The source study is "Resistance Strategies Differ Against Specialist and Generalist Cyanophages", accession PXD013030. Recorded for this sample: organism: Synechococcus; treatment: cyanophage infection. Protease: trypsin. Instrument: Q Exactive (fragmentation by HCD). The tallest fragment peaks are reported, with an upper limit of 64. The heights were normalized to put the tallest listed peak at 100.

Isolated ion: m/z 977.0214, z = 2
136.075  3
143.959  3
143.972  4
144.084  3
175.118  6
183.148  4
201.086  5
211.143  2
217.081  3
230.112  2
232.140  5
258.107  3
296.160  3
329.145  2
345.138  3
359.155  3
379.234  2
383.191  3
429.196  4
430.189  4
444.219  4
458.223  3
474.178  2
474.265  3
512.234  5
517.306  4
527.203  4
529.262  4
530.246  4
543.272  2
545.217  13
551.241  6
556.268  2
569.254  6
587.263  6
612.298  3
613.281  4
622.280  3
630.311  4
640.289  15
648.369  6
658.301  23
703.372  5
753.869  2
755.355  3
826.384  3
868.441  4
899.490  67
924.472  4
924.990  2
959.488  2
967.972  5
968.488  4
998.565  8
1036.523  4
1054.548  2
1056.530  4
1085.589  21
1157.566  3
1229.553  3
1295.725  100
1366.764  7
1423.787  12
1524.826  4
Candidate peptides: {"EALDTGSPIAVPVGEATLGR": "90%"}
Modified residues: none
Chemical formula: C84H141N23O30
Calculated monoisotopic mass: 1952.0215 Da
Mass error: +3.5 ppm
Matched intensity: 37%
Cleavages seen: 10 of 19
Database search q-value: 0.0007
Order taken from the database: E1-A2, L3-D4, S7-A10, P12-V13, G14-E15, A16-L18
Peak identities: 175.118 y1, 201.086 b2, 232.140 y2, 258.107 int(GEA), 296.160 b3-H2O, 359.155 int(GEAT), 383.191 int(PVGE), 429.196 b4, 512.234 b5-H2O, 517.306 y5, 530.246 b5, 569.254 b6-H2O, 587.263 b6, 703.372 y7, 899.490 y9, 968.488 p-NH3²⁺, 998.565 y10, 1036.523 b11-H2O, 1054.548 b11, 1366.764 y14, 1423.787 y15, 1524.826 y16